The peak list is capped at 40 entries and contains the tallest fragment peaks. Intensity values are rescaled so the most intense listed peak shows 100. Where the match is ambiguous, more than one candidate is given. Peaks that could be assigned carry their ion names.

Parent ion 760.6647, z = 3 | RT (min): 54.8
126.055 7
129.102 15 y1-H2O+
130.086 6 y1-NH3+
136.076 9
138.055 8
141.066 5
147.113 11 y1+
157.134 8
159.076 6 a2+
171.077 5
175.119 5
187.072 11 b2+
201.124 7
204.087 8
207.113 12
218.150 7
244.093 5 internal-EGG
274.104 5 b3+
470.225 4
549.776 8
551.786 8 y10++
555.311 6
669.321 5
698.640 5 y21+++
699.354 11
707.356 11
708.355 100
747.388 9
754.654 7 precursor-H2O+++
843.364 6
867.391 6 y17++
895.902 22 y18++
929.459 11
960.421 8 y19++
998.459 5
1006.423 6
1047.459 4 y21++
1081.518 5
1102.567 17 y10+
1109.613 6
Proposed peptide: ADSSEGGDGSEDAPADDAHHLVK, highly likely
Modifications: none
Formula: C91H138N28O41
Theoretical neutral mass: 2278.9574 Da

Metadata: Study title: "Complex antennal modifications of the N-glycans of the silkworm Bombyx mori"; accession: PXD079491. Source species: Bombyx mori. Recorded for this sample: extract: HILIC glycopeptide enrichment, trypsin in-solution digest. Digest: trypsin. Measured on Q Exactive HF (HCD).